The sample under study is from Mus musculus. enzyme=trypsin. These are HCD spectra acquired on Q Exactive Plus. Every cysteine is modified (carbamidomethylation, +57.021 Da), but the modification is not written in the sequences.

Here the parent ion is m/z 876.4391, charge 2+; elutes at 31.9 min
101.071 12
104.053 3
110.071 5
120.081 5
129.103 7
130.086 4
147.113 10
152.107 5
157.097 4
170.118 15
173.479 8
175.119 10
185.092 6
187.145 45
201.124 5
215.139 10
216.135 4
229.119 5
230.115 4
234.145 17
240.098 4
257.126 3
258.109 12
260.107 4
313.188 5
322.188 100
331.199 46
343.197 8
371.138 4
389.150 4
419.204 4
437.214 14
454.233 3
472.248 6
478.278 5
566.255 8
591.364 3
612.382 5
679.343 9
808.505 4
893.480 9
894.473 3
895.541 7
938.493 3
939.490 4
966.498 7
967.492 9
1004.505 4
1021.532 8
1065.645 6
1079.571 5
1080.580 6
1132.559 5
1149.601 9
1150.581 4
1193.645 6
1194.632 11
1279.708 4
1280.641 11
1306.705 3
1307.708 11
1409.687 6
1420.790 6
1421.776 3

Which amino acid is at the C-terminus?
R = arginine.

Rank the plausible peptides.
1) TIQEMQQK[hydroxyisobutyryl]LEDFR | very likely

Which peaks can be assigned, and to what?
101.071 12 imm Q
104.053 3 imm M
110.071 5 ?
120.081 5 imm F
129.103 7 ?
130.086 4 ?
147.113 10 ?
152.107 5 ?
157.097 4 ?
170.118 15 ?
173.479 8 ?
175.119 10 y1
185.092 6 ?
187.145 45 a2
201.124 5 ?
215.139 10 b2
216.135 4 ?
229.119 5 ?
230.115 4 QE-CO internal
234.145 17 ?
240.098 4 QE-H2O internal
257.126 3 QQ internal
258.109 12 QE internal
260.107 4 MQ internal
313.188 5 ?
322.188 100 y2
331.199 46 ?
343.197 8 b3
371.138 4 QEM-H2O internal
389.150 4 QEM internal
419.204 4 y3-H2O
437.214 14 y3
454.233 3 b4-H2O
472.248 6 b4
478.278 5 ?
566.255 8 y4
591.364 3 ?
612.382 5 ?
679.343 9 y5
808.505 4 ?
893.480 9 y6
894.473 3 ?
895.541 7 ?
938.493 3 ?
939.490 4 ?
966.498 7 ?
967.492 9 ?
1004.505 4 y7-NH3
1021.532 8 y7
1065.645 6 ?
1079.571 5 ?
1080.580 6 ?
1132.559 5 y8-NH3
1149.601 9 y8
1150.581 4 ?
1193.645 6 ?
1194.632 11 ?
1279.708 4 ?
1280.641 11 y9
1306.705 3 ?
1307.708 11 ?
1409.687 6 y10
1420.790 6 ?
1421.776 3 ?